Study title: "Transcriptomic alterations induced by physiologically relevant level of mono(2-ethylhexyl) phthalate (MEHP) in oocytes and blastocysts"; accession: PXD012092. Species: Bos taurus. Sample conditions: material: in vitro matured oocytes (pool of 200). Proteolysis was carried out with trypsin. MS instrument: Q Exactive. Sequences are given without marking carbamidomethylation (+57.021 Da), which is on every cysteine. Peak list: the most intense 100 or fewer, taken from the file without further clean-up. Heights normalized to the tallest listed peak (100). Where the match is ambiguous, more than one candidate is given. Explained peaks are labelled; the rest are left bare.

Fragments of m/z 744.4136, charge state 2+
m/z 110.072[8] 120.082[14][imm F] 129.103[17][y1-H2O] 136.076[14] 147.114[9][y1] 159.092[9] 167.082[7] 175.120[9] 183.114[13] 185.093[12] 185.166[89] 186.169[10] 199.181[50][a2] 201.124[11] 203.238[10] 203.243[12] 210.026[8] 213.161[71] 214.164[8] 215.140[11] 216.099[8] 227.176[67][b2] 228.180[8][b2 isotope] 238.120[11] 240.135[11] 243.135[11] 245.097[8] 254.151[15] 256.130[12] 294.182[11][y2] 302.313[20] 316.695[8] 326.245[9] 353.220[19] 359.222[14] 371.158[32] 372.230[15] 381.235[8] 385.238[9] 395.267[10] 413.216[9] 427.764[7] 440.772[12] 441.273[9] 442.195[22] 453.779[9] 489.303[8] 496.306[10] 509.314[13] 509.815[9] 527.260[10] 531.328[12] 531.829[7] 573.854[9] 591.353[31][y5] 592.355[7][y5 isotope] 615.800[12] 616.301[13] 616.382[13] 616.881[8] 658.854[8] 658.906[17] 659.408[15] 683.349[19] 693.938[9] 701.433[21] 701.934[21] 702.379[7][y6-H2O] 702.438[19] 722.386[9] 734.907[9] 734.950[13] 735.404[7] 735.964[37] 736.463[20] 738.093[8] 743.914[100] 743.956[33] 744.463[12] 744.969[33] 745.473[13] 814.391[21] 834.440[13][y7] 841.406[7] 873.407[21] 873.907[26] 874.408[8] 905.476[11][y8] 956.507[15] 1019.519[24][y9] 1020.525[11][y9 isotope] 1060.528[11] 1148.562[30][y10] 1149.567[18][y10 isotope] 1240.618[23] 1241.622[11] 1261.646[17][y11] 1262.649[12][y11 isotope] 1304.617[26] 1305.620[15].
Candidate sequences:
  ILIENANEPSIFK, 99%
Modifications: none | Precursor error: +6.4 ppm | Cleavages seen: 8 of 12 | Observed mass: 1486.813 Da | Order not shown by the fragments: N7-E8, P9-I11